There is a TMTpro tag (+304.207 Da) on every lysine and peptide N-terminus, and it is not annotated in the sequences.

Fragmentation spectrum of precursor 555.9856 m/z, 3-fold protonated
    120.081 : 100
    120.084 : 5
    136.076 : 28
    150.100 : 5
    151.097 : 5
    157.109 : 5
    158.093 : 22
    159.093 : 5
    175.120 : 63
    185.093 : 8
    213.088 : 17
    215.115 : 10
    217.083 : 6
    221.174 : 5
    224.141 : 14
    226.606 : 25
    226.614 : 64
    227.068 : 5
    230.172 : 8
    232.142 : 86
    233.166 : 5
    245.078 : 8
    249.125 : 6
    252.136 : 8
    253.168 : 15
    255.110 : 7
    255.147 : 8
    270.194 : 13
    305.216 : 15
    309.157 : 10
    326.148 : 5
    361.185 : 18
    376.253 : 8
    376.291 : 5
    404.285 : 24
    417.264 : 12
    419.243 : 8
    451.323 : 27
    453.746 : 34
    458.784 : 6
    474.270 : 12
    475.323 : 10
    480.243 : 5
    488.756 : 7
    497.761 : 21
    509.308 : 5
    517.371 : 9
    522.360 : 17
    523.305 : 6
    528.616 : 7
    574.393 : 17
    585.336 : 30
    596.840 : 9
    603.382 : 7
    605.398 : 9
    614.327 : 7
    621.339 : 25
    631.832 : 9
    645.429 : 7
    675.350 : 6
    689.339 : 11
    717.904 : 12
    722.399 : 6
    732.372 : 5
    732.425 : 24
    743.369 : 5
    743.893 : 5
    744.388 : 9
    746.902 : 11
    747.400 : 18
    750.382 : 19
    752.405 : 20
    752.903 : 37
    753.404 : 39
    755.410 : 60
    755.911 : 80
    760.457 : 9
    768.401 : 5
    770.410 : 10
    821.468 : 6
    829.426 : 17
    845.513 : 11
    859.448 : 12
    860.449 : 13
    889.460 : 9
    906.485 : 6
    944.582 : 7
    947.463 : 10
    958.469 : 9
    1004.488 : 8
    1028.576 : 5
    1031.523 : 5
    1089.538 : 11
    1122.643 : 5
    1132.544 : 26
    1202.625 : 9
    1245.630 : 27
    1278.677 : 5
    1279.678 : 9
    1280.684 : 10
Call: VLGADREFIEGR
Estimated probability: 0.99
Chemical formula: C67[13C]7H121N19[15N]2O22
Calculated monoisotopic mass: 1664.9171 Da
Explained intensity: 39%
Backbone bonds with an ion: 11 of 11
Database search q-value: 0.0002
From protein: Sorting nexin-8 (Snx8, Q8CFD4)
Location: 132-143
Species: Mus musculus
Precursor neutral mass: 1664.935 Da
Assignments: 120.081 [Imm-F], 232.142 [y2], 175.120 [y1], 453.746 [y7++], 1245.630 [y11-NH3], 1132.544 [y10-NH3], 621.339 [y5], 404.285 [b1], 158.093 [y1-NH3], 750.382 [y6], 361.185 [y3], 574.393 [b3], 305.216 [intact tag], 717.904 [b10++], 474.270 [y4], 215.115 [y2-NH3], 631.832 [y11++], 889.460 [y7-NH3], 517.371 [b2], 596.840 [b8++], 760.457 [b5], 1004.488 [y8-NH3], 645.429 [b4], 523.305 [b7++], 458.784 [b6++], 906.485 [y7], 157.109 [y1-H2O], 732.372 [y6-H2O], 1028.576 [b7-NH3], 376.291 [a1]
Probably mixed in: AVQELVHPVVDR, charge 3, m/z 556.00; its peaks: 475.323 [b2], 585.336 [y5], 603.382 [b3], 722.399 [y6], 732.425 [b4], 821.468 [y7], 845.513 [b5], 944.582 [b6]

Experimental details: The sample was sourced from Mus musculus. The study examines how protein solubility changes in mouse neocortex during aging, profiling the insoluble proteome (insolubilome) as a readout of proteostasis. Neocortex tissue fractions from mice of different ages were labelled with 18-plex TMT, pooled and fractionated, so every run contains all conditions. Sample details: run type: fraction series; material: neocortex; fraction: basic pH fraction 64. The peptides result from digestion with trypsin. Spectra from Orbitrap Exploris 480, fragmentation method HCD.